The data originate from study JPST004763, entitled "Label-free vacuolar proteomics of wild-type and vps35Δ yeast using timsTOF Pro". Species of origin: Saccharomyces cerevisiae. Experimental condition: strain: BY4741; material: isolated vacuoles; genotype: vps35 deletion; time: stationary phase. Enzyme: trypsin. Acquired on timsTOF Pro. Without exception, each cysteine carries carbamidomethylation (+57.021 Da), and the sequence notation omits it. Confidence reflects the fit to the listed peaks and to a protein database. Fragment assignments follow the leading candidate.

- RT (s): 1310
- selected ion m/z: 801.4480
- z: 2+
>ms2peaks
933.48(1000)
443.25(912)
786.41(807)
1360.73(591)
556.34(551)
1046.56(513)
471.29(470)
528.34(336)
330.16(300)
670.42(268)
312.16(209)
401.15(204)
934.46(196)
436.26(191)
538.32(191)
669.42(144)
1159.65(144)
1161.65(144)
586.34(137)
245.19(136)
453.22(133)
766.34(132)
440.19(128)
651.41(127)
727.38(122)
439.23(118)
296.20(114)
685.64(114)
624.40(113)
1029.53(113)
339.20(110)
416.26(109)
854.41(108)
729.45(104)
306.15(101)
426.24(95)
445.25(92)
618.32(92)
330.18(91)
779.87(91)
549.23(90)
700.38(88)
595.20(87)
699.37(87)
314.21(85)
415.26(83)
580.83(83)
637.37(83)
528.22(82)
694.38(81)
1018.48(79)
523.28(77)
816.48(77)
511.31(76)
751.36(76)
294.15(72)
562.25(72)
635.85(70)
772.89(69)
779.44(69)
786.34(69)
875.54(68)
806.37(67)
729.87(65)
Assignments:
ion	m/z
y4	471.29
y6 +NN	699.37
y7 +S	786.41
y8 +F	933.48
y9 +I	1046.56
y10 +L	1159.65
b3 +LSE	330.16
b4 +L	443.25
b5 +L	556.34
b6 +I	669.42
b7 +F	816.48
y9-NH3	1029.53
b3-H2O	312.16
b5-H2O	538.32
b6-H2O	651.41
a5	528.34
int NPNL	439.23
int NNPN	440.19
Call: LSELLIFSNNPNLK
Probability: 0.99
PTMs: none
Theoretical neutral mass: 1600.8825 Da
Share of listed intensity explained: 54%
Bonds covered: 7 of 13
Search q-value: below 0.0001
Protein match: Trafficking protein particle complex subunit 33 (TRS33, Q99394)
Residues: 134-147
Organism: Saccharomyces cerevisiae